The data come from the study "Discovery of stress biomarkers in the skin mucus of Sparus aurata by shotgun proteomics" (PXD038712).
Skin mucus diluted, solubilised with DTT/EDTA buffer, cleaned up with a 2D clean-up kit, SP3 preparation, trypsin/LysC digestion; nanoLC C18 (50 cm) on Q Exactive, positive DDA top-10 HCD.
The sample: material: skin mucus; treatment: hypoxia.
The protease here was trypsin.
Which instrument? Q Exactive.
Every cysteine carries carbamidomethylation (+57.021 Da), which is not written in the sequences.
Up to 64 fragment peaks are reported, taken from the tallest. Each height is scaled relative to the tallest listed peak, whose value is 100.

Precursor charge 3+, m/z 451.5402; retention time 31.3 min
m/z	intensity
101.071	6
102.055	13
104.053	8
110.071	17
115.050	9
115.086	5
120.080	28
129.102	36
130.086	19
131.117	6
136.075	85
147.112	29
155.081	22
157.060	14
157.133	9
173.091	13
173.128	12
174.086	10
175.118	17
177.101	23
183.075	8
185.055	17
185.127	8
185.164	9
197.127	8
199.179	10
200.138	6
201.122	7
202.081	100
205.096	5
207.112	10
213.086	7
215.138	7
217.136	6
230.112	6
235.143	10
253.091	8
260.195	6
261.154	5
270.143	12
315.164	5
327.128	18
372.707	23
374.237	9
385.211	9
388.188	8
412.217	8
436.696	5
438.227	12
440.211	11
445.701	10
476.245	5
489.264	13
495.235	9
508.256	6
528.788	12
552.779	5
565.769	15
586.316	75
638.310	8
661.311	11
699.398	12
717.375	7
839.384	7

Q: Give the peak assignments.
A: imm. Q = 101.071, a1 = 102.055, imm. H = 110.071, imm. F = 120.080, y1-H2O = 129.102, y1-NH3 = 130.086, imm. Y = 136.075, y1 = 147.112, a2 = 173.091, b2-H2O = 183.075, y6^2 = 388.188, y7-H2O^2 = 436.696, y7^2 = 445.701, y8^2 = 495.235, y5 = 638.310

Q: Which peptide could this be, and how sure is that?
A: EAYVDHTQFDK [confident, 99%]
Likely co-fragmented peptide: SNLPDNLK, charge 2, m/z 450.74; its peaks: b2 = 202.081, y2 = 260.195, b3 = 315.164, y3 = 374.237, b4 = 412.217, y4 = 489.264, y5 = 586.316, y6 = 699.398